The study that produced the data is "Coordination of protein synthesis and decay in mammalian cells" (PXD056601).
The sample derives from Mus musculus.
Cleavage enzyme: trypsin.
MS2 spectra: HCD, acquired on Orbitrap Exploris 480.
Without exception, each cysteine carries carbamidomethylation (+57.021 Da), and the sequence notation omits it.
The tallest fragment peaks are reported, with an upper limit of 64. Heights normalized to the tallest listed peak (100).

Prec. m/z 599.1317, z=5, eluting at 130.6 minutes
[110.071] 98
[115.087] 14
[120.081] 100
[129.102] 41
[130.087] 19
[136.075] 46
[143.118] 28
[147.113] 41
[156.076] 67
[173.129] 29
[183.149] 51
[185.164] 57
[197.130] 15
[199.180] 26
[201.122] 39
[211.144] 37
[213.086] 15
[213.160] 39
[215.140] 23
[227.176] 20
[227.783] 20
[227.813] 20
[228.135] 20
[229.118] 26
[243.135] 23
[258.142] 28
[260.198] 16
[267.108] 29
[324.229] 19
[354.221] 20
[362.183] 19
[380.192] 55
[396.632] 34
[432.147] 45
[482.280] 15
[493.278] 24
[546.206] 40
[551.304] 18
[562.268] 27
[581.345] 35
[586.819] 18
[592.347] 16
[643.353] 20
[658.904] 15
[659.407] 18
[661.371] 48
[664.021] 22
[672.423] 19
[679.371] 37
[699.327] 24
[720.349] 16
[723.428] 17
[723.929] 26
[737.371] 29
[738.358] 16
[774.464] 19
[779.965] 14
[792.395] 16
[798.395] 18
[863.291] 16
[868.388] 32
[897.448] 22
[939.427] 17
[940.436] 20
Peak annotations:
156.076 → y1 +H
562.268 → y5
699.327 → y6 +H
798.395 → y7 +V
897.448 → y8 +V
664.021 → y18^3+
267.108 → b2 +EH
380.192 → b3 +L
493.278 → b4 +L
592.347 → b5 +V
679.371 → b6 +S
661.371 → b18^3+
362.183 → b3-18
774.464 → b7-18
324.229 → int IPL
110.071 → immonium H
136.075 → immonium Y
Suggested sequence: EHLLVSIPLLISHLEAESIVVHTYAAH, high
Molecular formula: C138H219N35O39 | Calculated monoisotopic mass: 2990.6229 Da | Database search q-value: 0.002 | Organism: Mus musculus | Residues the ladder does not order: E1-H2, I7-L9, L10-S18, T23-A26